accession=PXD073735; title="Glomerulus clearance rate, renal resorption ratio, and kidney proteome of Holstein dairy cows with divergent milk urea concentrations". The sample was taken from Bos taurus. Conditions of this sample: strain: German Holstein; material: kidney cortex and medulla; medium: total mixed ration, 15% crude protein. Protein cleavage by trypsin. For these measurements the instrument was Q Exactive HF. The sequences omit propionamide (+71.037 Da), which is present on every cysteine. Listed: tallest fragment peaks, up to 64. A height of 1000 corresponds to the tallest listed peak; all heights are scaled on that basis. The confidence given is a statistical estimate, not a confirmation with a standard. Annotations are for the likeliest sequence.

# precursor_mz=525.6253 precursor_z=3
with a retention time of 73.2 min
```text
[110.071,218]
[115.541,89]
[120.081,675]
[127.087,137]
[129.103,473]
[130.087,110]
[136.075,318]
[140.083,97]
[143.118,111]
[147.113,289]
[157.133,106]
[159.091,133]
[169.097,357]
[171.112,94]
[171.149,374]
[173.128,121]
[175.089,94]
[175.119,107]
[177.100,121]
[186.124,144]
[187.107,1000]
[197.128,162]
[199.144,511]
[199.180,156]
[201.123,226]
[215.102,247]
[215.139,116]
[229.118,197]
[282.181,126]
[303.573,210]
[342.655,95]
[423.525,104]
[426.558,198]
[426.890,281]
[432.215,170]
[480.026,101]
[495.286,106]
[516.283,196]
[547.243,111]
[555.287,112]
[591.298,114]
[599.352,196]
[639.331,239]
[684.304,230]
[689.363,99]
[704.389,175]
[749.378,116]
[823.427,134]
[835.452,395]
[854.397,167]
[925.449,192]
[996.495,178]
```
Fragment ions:
175.119  y1
432.215  y4
547.243  y5
684.304  y6
342.655  y6++
854.397  y8
925.449  y9
996.495  y10
555.287  y11++
639.331  y13++
426.558  y13+++
199.144  b2
171.149  a2
282.181  int PAL
110.071  H immonium
426.890  y13+++ isotope
Call: VVVPALAAAVHDAEGR (secure, 99%)
Mods: none; Elemental formula: C69H115N21O21; Calculated monoisotopic mass: 1573.8576 Da; Precursor mass error: -2.3 ppm; Bonds covered: 10 of 15; From protein: DNA fragmentation factor subunit beta (DFFB, Q58CZ0); Residues: 270-285; Protein's organism: Bos taurus; Neutral mass: 1573.854 Da